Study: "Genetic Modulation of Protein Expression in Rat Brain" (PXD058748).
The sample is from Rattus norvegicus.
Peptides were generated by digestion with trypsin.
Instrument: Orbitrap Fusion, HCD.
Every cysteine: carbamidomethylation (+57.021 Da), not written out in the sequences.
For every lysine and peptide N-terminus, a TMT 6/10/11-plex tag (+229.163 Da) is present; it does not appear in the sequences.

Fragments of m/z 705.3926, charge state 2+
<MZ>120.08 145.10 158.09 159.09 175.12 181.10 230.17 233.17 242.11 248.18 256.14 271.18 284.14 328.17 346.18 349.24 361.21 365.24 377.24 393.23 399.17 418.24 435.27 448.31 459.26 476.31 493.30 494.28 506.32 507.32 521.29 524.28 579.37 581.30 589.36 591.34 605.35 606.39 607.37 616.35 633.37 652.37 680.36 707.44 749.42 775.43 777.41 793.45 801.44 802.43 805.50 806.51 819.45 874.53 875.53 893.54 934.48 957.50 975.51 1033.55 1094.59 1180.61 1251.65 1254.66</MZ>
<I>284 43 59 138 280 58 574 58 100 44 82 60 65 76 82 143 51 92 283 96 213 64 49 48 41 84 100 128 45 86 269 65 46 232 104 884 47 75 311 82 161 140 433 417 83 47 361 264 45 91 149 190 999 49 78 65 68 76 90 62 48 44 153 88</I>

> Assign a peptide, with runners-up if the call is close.
* FVDWPTFLR (very high)

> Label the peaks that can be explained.
imm(F) 120.08
y1-NH3 158.09
imm(W) 159.09
y1 175.12
tag ion 230.17
WP-CO internal 256.14
y2-NH3 271.18
WP internal 284.14
PTF-H2O internal 328.17
PTF internal 346.18
a1 349.24
b1 377.24
DWP internal 399.17
y3-NH3 418.24
y3 435.27
a2 448.31
PTFL internal 459.26
b2 476.31
b3 591.34
y5-NH3 616.35
y5 633.37
a4 749.42
b4 777.41
y6-H2O 801.44
y6-NH3 802.43
y6 819.45
y7 934.48
b6-H2O 957.50
b6 975.51
y8 1033.55

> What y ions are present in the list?
y1, y3, y5, y6, y7 and y8.

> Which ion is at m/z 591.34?
The m/z 591.34 peak is b3, meaning the first 3 residues (FVD), charge 1+.

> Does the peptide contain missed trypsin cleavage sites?
Missed sites: 0.